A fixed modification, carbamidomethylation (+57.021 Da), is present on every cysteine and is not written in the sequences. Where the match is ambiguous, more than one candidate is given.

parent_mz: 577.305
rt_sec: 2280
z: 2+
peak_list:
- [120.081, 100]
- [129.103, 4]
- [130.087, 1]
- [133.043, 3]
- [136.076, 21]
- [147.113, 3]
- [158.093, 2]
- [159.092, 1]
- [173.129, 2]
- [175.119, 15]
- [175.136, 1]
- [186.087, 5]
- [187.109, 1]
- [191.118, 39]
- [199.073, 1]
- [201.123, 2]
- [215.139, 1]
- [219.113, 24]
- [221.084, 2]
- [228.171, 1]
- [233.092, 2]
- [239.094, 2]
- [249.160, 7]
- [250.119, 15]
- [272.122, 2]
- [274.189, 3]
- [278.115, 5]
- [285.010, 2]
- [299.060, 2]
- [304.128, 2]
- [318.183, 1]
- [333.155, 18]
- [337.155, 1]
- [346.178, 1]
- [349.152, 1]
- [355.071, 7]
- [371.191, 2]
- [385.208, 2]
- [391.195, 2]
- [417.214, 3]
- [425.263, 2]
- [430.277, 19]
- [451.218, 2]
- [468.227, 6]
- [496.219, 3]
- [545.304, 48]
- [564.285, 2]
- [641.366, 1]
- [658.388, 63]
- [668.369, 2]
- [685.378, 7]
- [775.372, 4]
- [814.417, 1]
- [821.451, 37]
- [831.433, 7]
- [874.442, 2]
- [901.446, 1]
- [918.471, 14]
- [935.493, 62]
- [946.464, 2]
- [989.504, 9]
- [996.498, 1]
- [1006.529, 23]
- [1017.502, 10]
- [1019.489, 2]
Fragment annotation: 175.119: y_1 +R | 274.189: y_2 +V | 430.277: y_3 +K[+27.9949] | 545.304: y_4 +D | 658.388: y_5 +I | 821.451: y_6 +Y | 935.493: y_7 +N | 1006.529: y_8 +A | 219.113: b_2 +FA | 333.155: b_3 +N | 496.219: b_4 +Y | 158.093: y_1-NH3 | 641.366: y_5-NH3 | 918.471: y_7-NH3 | 989.504: y_8-NH3 | 191.118: a_2 | 468.227: a_4 | 186.087: internal AN | 250.119: internal NY-CO | 272.122: internal DK[+27.9949] | 278.115: internal NY | 349.152: internal ANY | 371.191: internal DK[+27.9949]V | 385.208: internal IDK[+27.9949] | 391.195: internal NYI | 120.081: immonium F | 136.076: immonium Y
Proposed sequence: FANYIDK[+27.9949]VR
Confidence: 0.90
Competing matches: none
Chemical formula: C53H80N14O15
Theoretical neutral mass: 1152.5928 Da
Share of listed intensity explained: 85%
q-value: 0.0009
Neutral mass: 1152.595 Da
Stretches of unproven order: none

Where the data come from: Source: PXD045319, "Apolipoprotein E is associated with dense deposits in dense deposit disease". The sample material stems from Homo sapiens. Conditions of this sample: material: laser-microdissected glomeruli (FFPE kidney biopsy). Protease used: trypsin.